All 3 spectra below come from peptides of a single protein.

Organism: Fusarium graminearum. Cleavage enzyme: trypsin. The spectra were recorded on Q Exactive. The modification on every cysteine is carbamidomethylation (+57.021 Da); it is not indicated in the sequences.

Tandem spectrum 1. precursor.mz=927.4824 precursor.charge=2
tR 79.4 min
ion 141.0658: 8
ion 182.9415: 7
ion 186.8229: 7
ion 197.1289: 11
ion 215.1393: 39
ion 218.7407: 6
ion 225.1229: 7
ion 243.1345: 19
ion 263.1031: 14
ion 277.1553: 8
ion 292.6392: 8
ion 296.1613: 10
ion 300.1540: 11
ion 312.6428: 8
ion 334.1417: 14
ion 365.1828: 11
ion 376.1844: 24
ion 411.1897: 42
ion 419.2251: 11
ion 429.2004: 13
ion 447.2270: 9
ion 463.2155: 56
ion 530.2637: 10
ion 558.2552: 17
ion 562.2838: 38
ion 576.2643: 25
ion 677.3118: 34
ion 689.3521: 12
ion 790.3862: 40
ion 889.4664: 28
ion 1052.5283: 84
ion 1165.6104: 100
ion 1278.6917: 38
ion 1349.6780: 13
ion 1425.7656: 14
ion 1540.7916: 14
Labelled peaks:
ion	m/z
a2	215.1393
b2-H2O	225.1229
b2	243.1345
DF internal	263.1031
IY internal	277.1553
b3-H2O	296.1613
LAD internal	300.1540
ADF internal	334.1417
y4	376.1844
b4-H2O	411.1897
b4	429.2004
LADF internal	447.2270
y5	463.2155
b5-H2O	558.2552
y6	562.2838
b5	576.2643
y7	677.3118
b6	689.3521
y9	889.4664
y10	1052.5283
y11	1165.6104
y12	1278.6917
y13	1425.7656
y14	1540.7916
Sequence: ELADFIIYVIDVSGGDK
Est. probability: 0.99
Could also be: none close

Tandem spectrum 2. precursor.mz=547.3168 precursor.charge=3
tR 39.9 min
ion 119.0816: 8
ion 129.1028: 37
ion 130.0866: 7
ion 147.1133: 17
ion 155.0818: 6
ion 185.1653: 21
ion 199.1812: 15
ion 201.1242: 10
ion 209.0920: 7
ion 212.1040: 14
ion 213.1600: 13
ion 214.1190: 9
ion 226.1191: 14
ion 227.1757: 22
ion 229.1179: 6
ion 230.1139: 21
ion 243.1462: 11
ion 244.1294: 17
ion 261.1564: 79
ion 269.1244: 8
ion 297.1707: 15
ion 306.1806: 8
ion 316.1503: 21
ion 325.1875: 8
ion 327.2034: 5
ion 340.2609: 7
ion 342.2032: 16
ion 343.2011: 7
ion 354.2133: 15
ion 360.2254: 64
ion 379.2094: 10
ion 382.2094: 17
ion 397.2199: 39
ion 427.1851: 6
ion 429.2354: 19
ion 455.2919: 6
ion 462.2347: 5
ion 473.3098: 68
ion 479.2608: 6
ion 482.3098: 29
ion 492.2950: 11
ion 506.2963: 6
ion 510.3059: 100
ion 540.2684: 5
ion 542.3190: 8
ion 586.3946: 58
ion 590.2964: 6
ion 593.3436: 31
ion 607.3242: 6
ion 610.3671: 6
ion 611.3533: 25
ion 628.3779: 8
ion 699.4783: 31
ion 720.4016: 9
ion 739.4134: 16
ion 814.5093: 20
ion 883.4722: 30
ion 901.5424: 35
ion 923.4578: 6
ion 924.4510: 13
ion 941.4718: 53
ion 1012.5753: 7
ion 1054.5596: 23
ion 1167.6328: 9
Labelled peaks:
ion	m/z
y1-H2O	129.1028
y1-NH3	130.0866
y1	147.1133
GP internal	155.0818
LL-CO internal	199.1812
DL-CO internal	201.1242
GGP internal	212.1040
VN internal	214.1190
b3-NH3	226.1191
LL internal	227.1757
DL internal	229.1179
TQ internal	230.1139
b3	243.1462
y2-NH3	244.1294
y2	261.1564
GGPG internal	269.1244
b7²⁺	306.1806
SDL internal	316.1503
GPGI internal	325.1875
IVN internal	327.2034
LLI internal	340.2609
DLL internal	342.2032
y3-NH3	343.2011
y3	360.2254
b5-H2O	379.2094
b5	397.2199
SDLL internal	429.2354
b10-H2O²⁺	462.2347
y4	473.3098
a6	482.3098
b6-H2O	492.2950
y9-H2O²⁺	506.2963
b6	510.3059
y5	586.3946
b7-H2O	593.3436
b7	611.3533
y6	699.4783
b8	739.4134
y7	814.5093
y8	901.5424
b10-H2O	923.4578
b10-NH3	924.4510
b10	941.4718
y9-NH3	1012.5753
b11	1054.5596
b12	1167.6328
Sequence: KGGPGITQSDLLIVNK
Est. probability: 0.99
Could also be: none close
Apparently also in the isolation window: LVYLQQGFK, 2+, precursor 548.31. Ions: b2 213.1600, y4 479.2608, y5 607.3242, y6 720.4016, y7 883.4722

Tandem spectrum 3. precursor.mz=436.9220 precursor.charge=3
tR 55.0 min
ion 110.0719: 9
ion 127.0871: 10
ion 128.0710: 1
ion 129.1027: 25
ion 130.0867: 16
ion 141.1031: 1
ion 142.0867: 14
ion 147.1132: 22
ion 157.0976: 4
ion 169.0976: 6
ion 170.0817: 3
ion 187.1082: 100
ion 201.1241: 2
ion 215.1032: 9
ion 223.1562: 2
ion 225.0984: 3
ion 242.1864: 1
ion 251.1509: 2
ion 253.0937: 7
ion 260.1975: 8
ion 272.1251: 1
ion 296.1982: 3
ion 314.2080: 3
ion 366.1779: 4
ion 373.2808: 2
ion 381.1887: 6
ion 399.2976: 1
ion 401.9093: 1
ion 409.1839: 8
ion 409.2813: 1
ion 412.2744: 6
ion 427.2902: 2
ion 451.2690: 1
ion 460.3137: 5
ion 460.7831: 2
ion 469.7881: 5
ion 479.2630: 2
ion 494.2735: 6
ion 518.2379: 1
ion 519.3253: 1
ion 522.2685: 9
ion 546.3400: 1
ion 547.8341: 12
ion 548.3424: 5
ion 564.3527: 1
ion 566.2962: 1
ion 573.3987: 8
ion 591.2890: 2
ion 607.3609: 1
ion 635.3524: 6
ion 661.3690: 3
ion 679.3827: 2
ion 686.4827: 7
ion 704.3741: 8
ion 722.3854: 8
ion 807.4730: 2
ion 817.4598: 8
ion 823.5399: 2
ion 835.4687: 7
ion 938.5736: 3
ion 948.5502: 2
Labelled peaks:
ion	m/z
imm(H)	110.0719
y1-H2O	129.1027
y1-NH3	130.0867
y1	147.1132
VG internal	157.0976
a2	187.1082
IS internal	201.1241
b2	215.1032
HI-CO internal	223.1562
DH-CO internal	225.0984
y2-H2O	242.1864
HI internal	251.1509
DH internal	253.0937
y2	260.1975
b3	272.1251
IIS-H2O internal	296.1982
IIS internal	314.2080
DHI internal	366.1779
y3	373.2808
GVDH internal	409.1839
y7²⁺	412.2744
IISL internal	427.2902
HIIS internal	451.2690
y4	460.3137
y8-H2O²⁺	460.7831
y8²⁺	469.7881
DHII internal	479.2630
y9²⁺	519.3253
y10²⁺	547.8341
y5	573.3987
y6	686.4827
y7	823.5399
y8	938.5736
Sequence: DVGVDHIISLIK
Est. probability: 0.99
Could also be: none close

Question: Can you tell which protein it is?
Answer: CobW/HypB/UreG nucleotide-binding domain-containing protein (FUG_LOCUS72893, A0A2H3GDX8, Gibberella zeae).

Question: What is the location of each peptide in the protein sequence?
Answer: ELADFIIYVIDVSGGDK (148-164), KGGPGITQSDLLIVNK (168-183), DVGVDHIISLIK (218-229).

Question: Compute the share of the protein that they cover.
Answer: The peptides include 45 of the 257 residues of the protein (18%).